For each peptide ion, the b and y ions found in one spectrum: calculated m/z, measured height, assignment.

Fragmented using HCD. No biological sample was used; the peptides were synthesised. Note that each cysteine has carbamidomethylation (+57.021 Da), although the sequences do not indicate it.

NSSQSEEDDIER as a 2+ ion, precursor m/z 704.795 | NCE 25
175.1190,9 "y(1)"; 202.0822,60 "b(2)"; 289.1143,10 "b(3)"; 304.1616,14 "y(2)";
417.1729,12 "b(4)"; 417.2456,9 "y(3)"; 504.2049,9 "b(5)"; 532.2725,10 "y(4)";
560.7413,10 "y(9)^2"; 604.2573,23 "y(10)^2"; 633.2474,3 "b(6)"; 647.2995,20 "y(5)";
647.7733,11 "y(11)^2"; 762.2900,2 "b(7)"; 776.3421,35 "y(6)"; 877.3170,1 "b(8)";
905.3847,32 "y(7)"; 992.4167,100 "y(8)"; 1105.4280,1 "b(10)"; 1120.4753,28 "y(9)";
1207.5073,38 "y(10)"; 1234.4706,1 "b(11)"; 1294.5393,2 "y(11)"

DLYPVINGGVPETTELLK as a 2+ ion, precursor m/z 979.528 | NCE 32
147.1128,7 "y(1)"; 229.1183,28 "b(2)"; 260.1969,7 "y(2)"; 373.2809,7 "y(3)";
392.1816,15 "b(3)"; 489.2344,14 "b(4)"; 502.3235,5 "y(4)"; 588.3028,9 "b(5)";
603.3712,5 "y(5)"; 701.3868,4 "b(6)"; 704.4189,8 "y(6)"; 783.9405,26 "y(15)^2";
815.4298,1 "b(7)"; 833.4615,2 "y(7)"; 865.4722,7 "y(16)^2"; 929.4727,1 "b(9)";
930.5142,100 "y(8)"; 1029.5826,6 "y(9)"; 1086.6041,9 "y(10)"; 1143.6256,27 "y(11)";
1257.6685,41 "y(12)"; 1370.7526,23 "y(13)"; 1469.8210,4 "y(14)"; 1566.8738,17 "y(15)"

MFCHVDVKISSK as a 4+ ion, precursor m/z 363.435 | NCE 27
147.1128,29 "y(1)"; 217.6341,7 "y(4)^2"; 234.1448,26 "y(2)"; 279.1162,3 "b(2)";
281.6816,19 "y(5)^2"; 292.5114,2 "y(8)^3"; 321.1768,68 "y(3)"; 331.2158,100 "y(6)^2";
338.1977,4 "y(9)^3"; 388.7292,17 "y(7)^2"; 391.5413,11 "y(10)^3"; 395.6542,3 "b(6)^2";
434.2609,91 "y(4)"; 438.2635,12 "y(8)^2"; 440.5641,44 "y(11)^3"; 506.7929,51 "y(9)^2";
562.3559,45 "y(5)"; 576.2057,4 "b(4)"; 586.8082,32 "y(10)^2"; 661.4243,7 "y(6)";
776.4512,18 "y(7)"; 790.3011,4 "b(6)"; 875.5197,12 "y(8)"